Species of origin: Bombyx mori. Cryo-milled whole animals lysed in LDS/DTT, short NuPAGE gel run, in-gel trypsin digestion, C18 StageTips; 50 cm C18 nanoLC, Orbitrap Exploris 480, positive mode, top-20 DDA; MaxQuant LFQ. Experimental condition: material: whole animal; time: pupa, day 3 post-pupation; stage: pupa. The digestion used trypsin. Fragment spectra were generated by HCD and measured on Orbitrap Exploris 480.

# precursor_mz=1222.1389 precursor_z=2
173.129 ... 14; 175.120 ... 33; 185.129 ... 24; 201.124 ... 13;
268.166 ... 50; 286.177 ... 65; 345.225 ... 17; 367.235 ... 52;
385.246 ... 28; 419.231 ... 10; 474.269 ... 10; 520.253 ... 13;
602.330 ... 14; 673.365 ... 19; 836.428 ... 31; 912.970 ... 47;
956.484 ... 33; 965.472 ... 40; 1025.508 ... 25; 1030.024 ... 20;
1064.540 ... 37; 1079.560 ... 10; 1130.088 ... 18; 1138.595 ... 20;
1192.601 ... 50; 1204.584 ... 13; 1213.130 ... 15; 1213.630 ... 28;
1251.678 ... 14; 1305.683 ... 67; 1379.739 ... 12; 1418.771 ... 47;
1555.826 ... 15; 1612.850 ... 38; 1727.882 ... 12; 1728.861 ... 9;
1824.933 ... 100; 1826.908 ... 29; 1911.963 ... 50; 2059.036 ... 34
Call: AITVFSPDGHLLQVEYAQEAVR (firm)
Mods: none; Molecular formula: C110H171N29O34; Backbone bonds with an ion: 19 of 21; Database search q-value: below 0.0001; Organism: Bombyx mori; Residues the ladder does not order: A1-I2, A20-V21
Assignments: 175.120 -> y1+ +R; 345.225 -> y3+ +AV; 474.269 -> y4+ +E; 602.330 -> y5+ +Q; 673.365 -> y6+ +A; 836.428 -> y7+ +Y; 965.472 -> y8+ +E; 1064.540 -> y9+ +V; 1192.601 -> y10+ +Q; 1305.683 -> y11+ +L; 1418.771 -> y12+ +L; 1555.826 -> y13+ +H; 1612.850 -> y14+ +G; 1727.882 -> y15+ +D; 1824.933 -> y16+ +P; 912.970 -> y16++; 1911.963 -> y17+ +S; 956.484 -> y17++; 2059.036 -> y18+ +F; 1030.024 -> y18++; 1079.560 -> y19++ +V; 1130.088 -> y20++ +T; 185.129 -> b2+ +AI; 286.177 -> b3+ +T; 385.246 -> b4+ +V; 1025.508 -> b10+; 1138.595 -> b11+ +L; 1251.678 -> b12+ +L; 1379.739 -> b13+ +Q; 268.166 -> b3-H2O+; 367.235 -> b4-H2O+; 1213.130 -> p-H2O++; 1213.630 -> p-NH3++; 173.129 -> int TV-CO; 201.124 -> int TV; 520.253 -> int PDGHL